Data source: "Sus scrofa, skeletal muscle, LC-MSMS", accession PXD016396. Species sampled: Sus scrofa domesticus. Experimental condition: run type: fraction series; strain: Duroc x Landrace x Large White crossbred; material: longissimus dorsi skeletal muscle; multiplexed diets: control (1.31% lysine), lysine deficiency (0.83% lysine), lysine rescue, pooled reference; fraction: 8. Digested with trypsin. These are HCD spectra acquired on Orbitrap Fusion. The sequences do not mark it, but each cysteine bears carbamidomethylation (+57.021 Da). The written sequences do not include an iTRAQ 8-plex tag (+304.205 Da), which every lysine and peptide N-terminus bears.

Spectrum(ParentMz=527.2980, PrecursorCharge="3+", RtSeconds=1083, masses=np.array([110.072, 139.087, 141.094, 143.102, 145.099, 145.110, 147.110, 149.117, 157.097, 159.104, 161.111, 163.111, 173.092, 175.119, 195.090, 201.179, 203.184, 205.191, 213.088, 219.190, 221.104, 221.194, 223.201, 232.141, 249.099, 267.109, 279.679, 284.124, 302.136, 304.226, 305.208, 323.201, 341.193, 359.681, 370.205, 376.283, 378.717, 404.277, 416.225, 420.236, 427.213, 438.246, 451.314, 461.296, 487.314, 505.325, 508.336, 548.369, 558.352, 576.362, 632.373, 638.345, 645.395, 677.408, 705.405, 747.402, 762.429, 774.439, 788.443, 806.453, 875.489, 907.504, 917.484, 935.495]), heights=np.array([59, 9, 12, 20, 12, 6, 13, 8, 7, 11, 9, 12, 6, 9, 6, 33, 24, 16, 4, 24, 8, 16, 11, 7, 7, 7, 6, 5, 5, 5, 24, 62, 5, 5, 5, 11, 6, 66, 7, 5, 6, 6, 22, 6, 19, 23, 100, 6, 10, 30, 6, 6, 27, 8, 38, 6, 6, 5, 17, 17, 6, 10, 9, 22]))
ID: VTAETEHGK (confidence 0.99)
PTMs: only the fixed ones; Chemical formula: C54[13C]14H114N18[15N]2O22; Calculated mass: 1578.8827 Da; Bond coverage: 8 of 8; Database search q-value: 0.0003; Stretches of unproven order: none
Marked peaks: 110.072 = immonium H, 173.092 = int(TA), 249.099 = int(EH-18), 267.109 = int(EH), 284.124 = int(TAE-18), 302.136 = int(TAE), 323.201 = y3^2, 376.283 = a1, 378.717 = y4-18^2, 404.277 = b1, 438.246 = y5^2, 451.314 = y1, 487.314 = b2-18, 505.325 = b2, 508.336 = y2, 548.369 = a3, 558.352 = b3-18, 576.362 = b3, 645.395 = y3, 677.408 = a4, 705.405 = b4, 774.439 = y4, 788.443 = b5-18, 806.453 = b5, 875.489 = y5, 907.504 = a6, 917.484 = b6-18, 935.495 = b6